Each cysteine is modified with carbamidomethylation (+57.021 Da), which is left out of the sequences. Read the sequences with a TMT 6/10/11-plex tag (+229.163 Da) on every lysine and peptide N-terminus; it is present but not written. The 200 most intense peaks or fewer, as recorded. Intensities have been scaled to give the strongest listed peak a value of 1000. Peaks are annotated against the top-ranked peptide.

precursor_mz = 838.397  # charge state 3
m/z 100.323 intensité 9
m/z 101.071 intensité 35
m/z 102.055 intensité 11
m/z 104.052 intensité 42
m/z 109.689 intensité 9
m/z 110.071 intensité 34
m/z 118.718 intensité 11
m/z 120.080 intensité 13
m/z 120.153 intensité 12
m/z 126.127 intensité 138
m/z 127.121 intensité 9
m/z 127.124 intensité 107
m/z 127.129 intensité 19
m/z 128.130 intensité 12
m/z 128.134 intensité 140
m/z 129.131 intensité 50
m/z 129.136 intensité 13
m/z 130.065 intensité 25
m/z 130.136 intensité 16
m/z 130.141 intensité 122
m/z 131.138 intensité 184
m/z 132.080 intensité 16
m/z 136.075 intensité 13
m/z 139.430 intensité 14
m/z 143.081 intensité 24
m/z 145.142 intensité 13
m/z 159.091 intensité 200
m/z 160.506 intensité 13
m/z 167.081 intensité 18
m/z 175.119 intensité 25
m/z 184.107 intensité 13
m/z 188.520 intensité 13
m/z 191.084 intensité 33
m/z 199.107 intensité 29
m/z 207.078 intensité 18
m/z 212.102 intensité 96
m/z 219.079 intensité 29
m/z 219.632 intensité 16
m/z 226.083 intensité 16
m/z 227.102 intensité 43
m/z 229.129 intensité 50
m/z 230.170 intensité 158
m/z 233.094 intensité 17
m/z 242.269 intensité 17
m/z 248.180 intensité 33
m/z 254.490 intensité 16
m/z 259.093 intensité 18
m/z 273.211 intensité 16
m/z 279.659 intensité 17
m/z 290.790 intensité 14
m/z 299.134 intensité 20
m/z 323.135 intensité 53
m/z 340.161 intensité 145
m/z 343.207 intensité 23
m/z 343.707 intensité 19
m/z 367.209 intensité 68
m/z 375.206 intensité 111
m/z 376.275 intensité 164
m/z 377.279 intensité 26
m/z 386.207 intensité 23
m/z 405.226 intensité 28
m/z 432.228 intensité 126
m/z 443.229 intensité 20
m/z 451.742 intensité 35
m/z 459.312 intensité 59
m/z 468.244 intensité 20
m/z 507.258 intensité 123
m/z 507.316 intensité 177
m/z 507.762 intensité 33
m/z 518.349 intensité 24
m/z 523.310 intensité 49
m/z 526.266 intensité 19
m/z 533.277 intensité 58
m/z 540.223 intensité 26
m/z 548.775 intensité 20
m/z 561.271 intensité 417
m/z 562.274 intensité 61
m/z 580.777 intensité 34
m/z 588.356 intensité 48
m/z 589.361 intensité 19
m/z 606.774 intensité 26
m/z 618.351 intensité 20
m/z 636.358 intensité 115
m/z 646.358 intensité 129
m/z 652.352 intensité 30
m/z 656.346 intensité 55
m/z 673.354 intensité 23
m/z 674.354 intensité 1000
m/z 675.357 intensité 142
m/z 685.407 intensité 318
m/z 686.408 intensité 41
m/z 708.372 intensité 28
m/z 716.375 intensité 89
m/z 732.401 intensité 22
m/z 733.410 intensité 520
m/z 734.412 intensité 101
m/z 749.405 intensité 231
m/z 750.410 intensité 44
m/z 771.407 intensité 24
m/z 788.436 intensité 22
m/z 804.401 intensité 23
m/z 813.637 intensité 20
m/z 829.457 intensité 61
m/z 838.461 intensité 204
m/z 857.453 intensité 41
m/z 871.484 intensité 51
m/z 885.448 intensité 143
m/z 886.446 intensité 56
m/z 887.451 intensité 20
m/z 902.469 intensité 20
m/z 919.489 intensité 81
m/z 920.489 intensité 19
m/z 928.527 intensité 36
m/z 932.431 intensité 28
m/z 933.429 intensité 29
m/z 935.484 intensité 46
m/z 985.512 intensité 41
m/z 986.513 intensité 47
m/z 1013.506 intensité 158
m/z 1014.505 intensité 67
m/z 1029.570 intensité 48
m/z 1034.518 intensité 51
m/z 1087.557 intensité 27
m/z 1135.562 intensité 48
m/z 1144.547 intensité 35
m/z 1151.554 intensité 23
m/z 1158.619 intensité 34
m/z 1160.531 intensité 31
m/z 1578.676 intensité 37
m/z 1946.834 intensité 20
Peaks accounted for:
- 376.275: y(1)+ +K
- 507.316: y(2)+ +M
- 636.358: y(3)+ +E
- 733.410: y(4)+ +P
- 367.209: y(4)++
- 919.489: y(5)+ +W
- 1034.518: y(6)+ +D
- 1135.562: y(7)+ +T
- 432.228: b(2)+ +SD
- 561.271: b(3)+ +E
- 674.354: b(4)+ +L
- 771.407: b(5)+ +P
- 885.448: b(6)+ +N
- 1013.506: b(7)+ +Q
- 618.351: y(3)-H2O+
- 902.469: y(5)-NH3+
- 656.346: b(4)-H2O+
- 533.277: a(3)+
- 646.358: a(4)+
- 857.453: a(6)+
- 985.512: a(7)+
- 184.107: internal PN-CO
- 191.084: internal SM-CO
- 199.107: internal PE-CO
- 212.102: internal PN
- 219.079: internal SM
- 227.102: internal PE
- 233.094: internal MT
- 340.161: internal PNQ
- 101.071: imm. Q
- 102.055: imm. E
- 104.052: imm. M
- 159.091: imm. W
- 230.170: whole tag
- 126.127: tag reporter
- 127.121: tag reporter
- 127.124: tag reporter
- 127.129: tag reporter
- 128.130: tag reporter
- 128.134: tag reporter
- 129.131: tag reporter
- 129.136: tag reporter
- 130.136: tag reporter
- 130.141: tag reporter
- 131.138: tag reporter
- 377.279: y(1)+ isotope
- 562.274: b(3)+ isotope
- 675.357: b(4)+ isotope
- 734.412: y(4)+ isotope
- 886.446: b(6)+ isotope
- 887.451: b(6)+ 2nd isotope
- 920.489: y(5)+ isotope
- 986.513: a(7)+ isotope
- 1014.505: b(7)+ isotope
Possible peptides:
1. SDELPNQM[Oxidation]SMTDWPEMK [more likely than not]
2. SDELPNQMSM[Oxidation]TDWPEMK [less likely]
Too few site-determining ions to place the modification firmly.
From protein: Alpha-methylacyl-CoA racemase (SLC45A2, A0ABI7Y157)
Protein positions: 252-268
Observed mass: 2512.169 Da

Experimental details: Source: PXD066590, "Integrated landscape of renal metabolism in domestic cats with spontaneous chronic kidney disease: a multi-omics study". The material is from Felis catus. The sample: material: kidney cortex. Cleaved with trypsin. Analysis was carried out on Orbitrap Fusion Lumos.